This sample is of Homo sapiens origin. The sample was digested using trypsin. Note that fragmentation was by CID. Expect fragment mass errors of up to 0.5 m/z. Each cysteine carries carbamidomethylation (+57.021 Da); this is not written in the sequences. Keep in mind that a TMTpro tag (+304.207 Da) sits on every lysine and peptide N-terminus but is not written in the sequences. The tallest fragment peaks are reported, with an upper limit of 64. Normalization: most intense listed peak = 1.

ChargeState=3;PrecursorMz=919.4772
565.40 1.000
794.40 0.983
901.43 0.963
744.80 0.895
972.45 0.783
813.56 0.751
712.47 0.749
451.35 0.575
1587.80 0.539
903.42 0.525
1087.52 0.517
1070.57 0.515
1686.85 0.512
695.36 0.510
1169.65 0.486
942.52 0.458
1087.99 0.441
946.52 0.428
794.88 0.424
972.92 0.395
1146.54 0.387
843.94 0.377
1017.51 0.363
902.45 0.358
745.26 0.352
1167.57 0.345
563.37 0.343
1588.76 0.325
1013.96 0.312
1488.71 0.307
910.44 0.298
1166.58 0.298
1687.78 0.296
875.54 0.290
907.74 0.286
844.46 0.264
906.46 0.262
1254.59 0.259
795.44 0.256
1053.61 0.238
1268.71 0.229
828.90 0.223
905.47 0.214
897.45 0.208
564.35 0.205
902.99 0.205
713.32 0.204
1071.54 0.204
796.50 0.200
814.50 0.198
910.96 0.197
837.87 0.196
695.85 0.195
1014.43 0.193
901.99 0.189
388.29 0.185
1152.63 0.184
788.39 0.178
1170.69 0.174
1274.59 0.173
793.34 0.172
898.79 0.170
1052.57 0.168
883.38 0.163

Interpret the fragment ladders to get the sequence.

Precursor m/z 919.4772 at 3+ works out to 2755.410 Da neutral mass.

Start at 19.018 (water plus a proton) and follow the y series from the C-terminus:
y1 451.35: +432.33 = K(+304.21)
y2 565.40: +114.05 = N
y3 712.47: +147.07 = F
y4 813.56: +101.09 = T
y5 942.52: +128.96 = E
y6 1070.57: +128.05 = Q
y7 1169.65: +99.08 = V
y8 1268.71: +99.06 = V
Last y -> MH+ (whole peptide): 1487.71 = an unread stretch

b series, reading in from the N-terminus, initial value a proton (1.007):
b2 563.37: +562.36 = tentatively E + E, after taking off the terminal +304.21
b4 788.39: +225.02 = possibly P + Q (order not shown)
b5 875.54: +87.15 = S
b6 946.52: +70.98 = A
b7 1017.51: +70.99 = A
b8 1146.54: +129.03 = E
b9 1274.59: +128.05 = Q
b11 1488.71: +214.12 = possibly D + V, or L/I + T (order not shown)
b12 1587.80: +99.09 = V
b13 1686.85: +99.05 = V

Partial sequence: (562.36 Da)(225.02 Da)SAAEQ(214.12 Da)VVQETFNK.

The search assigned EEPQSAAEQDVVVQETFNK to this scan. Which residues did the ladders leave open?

562.36 = (+304.21)-EE (calculated 562.292)
225.02 = PQ (calculated 225.111)
214.12 = DV (calculated 214.095)
Peptide mass: 2755.416 Da (calculated).

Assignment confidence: 0.99
Peak annotations: 451.35 (y1+); 563.37 (b2+); 565.40 (y2+); 695.36 (b10++); 712.47 (y3+); 713.32 (y3+ iso1); 744.80 (b11++); 788.39 (b4+); 794.40 (b12++); 813.56 (y4+); 814.50 (y4+ iso1); 843.94 (b13++); 875.54 (b5+); 897.45 (y13-NH3++ or y13-H2O++); 906.46 (y13++); 942.52 (y5+); 946.52 (b6+); 972.45 (b15++); 1013.96 (b16-H2O++); 1017.51 (b7+); 1052.57 (y6-H2O+); 1053.61 (y6-NH3+); 1070.57 (y6+); 1071.54 (y6+ iso1); 1087.52 (b17-H2O++); 1146.54 (b8+); 1152.63 (y7-NH3+); 1169.65 (y7+); 1170.69 (y7+ iso1); 1268.71 (y8+); 1274.59 (b9+); 1488.71 (b11+); 1587.80 (b12+); 1588.76 (b12+ iso1); 1686.85 (b13+); 1687.78 (b13+ iso1)